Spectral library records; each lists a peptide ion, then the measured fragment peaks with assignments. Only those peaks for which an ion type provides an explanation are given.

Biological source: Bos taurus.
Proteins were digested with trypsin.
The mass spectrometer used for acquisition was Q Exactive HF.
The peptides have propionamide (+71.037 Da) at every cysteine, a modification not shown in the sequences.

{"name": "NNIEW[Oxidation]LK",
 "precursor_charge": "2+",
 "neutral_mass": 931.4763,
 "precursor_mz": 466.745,
 "peak_mz": [84.045, 84.081, 86.097, 87.056, 102.055, 129.102, 130.086, 147.113, 212.066, 229.092, 260.196, 325.152, 342.176, 444.262, 462.269, 573.303, 591.308, 704.394],
 "rel_int": [57, 210, 1000, 316, 104, 332, 191, 368, 145, 260, 123, 79, 99, 363, 50, 170, 159, 95],
 "annotation": ["imm. E-H2O", "imm. K-NH3", "imm. L/I", "a1", "imm. E", "y1-H2O", "y1-NH3", "y1", "b2-NH3", "b2", "y2", "b3-NH3", "b3", "y3-H2O", "y3", "y4-H2O", "y4", "y5"]}
Conf.: 0.90